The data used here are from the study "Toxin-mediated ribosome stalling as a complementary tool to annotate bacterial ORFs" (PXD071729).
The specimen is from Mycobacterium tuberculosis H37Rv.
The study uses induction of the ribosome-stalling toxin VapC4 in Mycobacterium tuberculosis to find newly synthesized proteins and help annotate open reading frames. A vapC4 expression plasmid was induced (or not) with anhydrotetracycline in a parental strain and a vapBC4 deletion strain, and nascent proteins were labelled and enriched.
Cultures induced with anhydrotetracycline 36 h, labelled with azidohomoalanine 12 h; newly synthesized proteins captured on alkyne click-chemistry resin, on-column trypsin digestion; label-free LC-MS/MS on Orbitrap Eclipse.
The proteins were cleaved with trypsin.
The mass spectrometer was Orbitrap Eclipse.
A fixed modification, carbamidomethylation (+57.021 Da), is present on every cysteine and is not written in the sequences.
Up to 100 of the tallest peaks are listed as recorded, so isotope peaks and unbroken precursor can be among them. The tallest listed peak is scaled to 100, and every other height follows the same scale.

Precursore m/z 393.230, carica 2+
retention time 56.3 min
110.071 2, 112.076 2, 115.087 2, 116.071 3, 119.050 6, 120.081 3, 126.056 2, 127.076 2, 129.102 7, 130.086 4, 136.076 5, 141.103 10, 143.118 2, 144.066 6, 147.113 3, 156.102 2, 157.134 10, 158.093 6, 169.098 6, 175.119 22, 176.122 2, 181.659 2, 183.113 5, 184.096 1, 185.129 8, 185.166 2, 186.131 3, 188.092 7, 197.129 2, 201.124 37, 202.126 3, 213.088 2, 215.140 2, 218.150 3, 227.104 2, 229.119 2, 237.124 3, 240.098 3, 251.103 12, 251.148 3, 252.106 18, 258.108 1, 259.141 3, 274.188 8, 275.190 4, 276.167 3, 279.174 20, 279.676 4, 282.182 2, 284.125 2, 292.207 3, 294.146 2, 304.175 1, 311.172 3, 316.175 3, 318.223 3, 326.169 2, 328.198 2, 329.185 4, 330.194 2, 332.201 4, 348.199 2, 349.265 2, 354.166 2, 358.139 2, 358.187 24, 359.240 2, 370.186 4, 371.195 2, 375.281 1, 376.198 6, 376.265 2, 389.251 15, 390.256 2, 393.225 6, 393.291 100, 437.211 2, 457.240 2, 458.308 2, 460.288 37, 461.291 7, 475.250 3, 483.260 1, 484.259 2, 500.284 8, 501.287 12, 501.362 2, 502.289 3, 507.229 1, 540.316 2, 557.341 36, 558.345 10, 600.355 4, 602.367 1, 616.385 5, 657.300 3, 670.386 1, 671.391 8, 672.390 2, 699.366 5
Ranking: {"DLPALTR": "98%"}
Molecular formula: C34H60N10O11; Calculated monoisotopic mass: 784.4443 Da; Explained intensity: 34%; Cleavages seen: 5 of 6; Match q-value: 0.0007; Precursor neutral mass: 784.445 Da; Order not fixed by the main ion series: D1-L2
Annotation: [(175.119, "y1+"), (276.167, "y2+"), (389.251, "y3+"), (460.288, "y4+"), (557.341, "y5+"), (279.174, "y5++"), (229.119, "b2+"), (326.169, "b3+"), (158.093, "y1-NH3+"), (259.141, "y2-NH3+"), (540.316, "y5-NH3+"), (201.124, "a2+"), (282.182, "internal-LPA"), (176.122, "y1+ isotope"), (202.126, "a2+ isotope"), (279.676, "y5++ isotope"), (390.256, "y3+ isotope"), (461.291, "y4+ isotope"), (558.345, "y5+ isotope")]